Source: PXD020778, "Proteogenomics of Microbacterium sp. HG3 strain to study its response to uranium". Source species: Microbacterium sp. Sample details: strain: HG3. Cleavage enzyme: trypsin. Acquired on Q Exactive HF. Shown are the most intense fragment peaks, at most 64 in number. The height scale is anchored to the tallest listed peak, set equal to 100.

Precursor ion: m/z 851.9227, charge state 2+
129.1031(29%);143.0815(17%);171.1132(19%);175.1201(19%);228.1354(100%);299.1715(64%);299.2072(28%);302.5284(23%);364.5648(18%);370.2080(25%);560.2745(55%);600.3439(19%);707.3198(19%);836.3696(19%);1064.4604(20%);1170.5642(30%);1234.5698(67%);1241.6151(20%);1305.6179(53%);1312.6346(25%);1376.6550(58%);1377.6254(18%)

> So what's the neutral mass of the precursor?
1701.831 Da, from (m/z − 1.00728) × 2.

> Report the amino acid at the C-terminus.
R, that is, arginine.

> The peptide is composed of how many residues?
Length: 18 residues.

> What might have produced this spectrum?
VAGVAAGLDLEM[Oxidation]PSSGGR (99%)

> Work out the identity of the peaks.
| m/z | ion |
|---|---|
| 143.08 | internal-AA |
| 171.11 | b2 |
| 175.12 | y1 |
| 228.14 | b3 |
| 299.17 | internal-AGVA |
| 560.27 | y6 |
| 707.32 | y7 |
| 836.37 | y8 |
| 1064.46 | y10 |
| 1234.57 | y12 |
| 1241.62 | y13-CH4SO |
| 1305.62 | y13 |
| 1376.66 | y14 |